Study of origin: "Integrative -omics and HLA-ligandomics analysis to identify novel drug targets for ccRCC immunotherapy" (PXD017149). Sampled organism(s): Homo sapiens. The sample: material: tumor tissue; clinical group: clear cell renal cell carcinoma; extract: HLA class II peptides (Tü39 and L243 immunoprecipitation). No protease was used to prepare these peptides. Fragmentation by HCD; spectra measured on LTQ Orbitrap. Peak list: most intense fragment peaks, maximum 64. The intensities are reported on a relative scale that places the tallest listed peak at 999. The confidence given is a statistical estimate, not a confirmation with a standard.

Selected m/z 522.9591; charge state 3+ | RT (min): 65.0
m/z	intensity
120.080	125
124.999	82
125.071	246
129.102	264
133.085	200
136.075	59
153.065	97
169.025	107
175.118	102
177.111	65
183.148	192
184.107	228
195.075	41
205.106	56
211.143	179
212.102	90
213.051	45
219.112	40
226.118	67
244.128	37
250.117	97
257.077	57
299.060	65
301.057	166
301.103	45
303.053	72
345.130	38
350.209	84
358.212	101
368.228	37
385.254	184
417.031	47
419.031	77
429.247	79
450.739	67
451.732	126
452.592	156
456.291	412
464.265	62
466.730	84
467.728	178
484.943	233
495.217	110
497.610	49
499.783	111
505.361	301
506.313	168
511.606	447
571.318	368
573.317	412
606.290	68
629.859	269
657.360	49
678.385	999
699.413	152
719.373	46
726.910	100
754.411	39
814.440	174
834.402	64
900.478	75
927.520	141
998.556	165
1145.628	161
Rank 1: NPPLFALDKDAPLR
Estimated probability: 99%
Modifications: none
Formula: C72H115N19O20
Monoisotopic mass: 1565.8566 Da
Precursor mass error: -0.7 ppm
Bond coverage: 12 of 13
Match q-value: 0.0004
Source protein: Calsyntenin-3 (CLSTN3, Q9BQT9)
Location: 47-60
Observed mass: 1565.855 Da
Residues the ladder does not order: P12-L13
Fragment matches: F immonium (120.080), y1+ (175.118), internal PL-CO (183.148), a2+ (184.107), b2-NH3+ (195.075), internal PL (211.143), b2+ (212.102), internal FA (219.112), internal DK (244.128), y6++ (350.209), internal PLF (358.212), y3-NH3+ (368.228), y3+ (385.254), internal PLFA (429.247), y12+++ (452.592), y4+ (456.291), y8++ (464.265), y13+++ (484.943), y9++ (499.783), y5+ (571.318), y10++ (573.317), y11++ (629.859), internal PLFALD (657.360), y12++ (678.385), y6+ (699.413), y13++ (726.910), y7+ (814.440), y8+ (927.520), y9+ (998.556), y10+ (1145.628)